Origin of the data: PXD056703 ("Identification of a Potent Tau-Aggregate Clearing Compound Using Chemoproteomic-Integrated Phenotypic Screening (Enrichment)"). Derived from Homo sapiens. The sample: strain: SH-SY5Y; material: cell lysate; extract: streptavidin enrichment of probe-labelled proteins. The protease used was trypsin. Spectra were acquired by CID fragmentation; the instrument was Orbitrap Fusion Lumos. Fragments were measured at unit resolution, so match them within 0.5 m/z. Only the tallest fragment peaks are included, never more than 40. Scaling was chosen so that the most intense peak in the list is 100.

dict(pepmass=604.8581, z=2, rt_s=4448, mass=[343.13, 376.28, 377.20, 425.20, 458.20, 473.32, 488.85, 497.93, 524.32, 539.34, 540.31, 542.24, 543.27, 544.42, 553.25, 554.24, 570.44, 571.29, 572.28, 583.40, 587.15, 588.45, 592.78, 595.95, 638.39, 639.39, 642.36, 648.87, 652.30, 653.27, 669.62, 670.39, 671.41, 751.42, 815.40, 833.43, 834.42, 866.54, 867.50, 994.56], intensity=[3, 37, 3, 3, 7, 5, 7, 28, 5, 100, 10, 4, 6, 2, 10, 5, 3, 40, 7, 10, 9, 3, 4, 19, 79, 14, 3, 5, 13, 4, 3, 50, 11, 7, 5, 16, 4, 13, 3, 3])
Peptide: TLQDIVYK[TMT6plex] (0.99)
Elemental formula: C53[13C]4H94N11[15N]O16
Monoisotopic mass: 1207.7015 Da
Bonds covered: 6 of 7
Neutral mass: 1207.702 Da
Order taken from the database: T1-L2
Ion assignments:
* 343.13 = b3
* 376.28 = y1
* 377.20 = y1 13C
* 458.20 = b4
* 497.93 = y6^2
* 539.34 = y2
* 540.31 = y2 13C
* 543.27 = a5
* 553.25 = b5-H2O
* 571.29 = b5
* 572.28 = b5 13C
* 595.95 = prec-H2O^2
* 638.39 = y3
* 639.39 = y3 13C
* 642.36 = a6
* 652.30 = b6-H2O
* 670.39 = b6
* 671.41 = b6 13C
* 751.42 = y4
* 815.40 = b7-H2O
* 833.43 = b7
* 834.42 = b7 13C
* 866.54 = y5
* 867.50 = y5 13C
* 994.56 = y6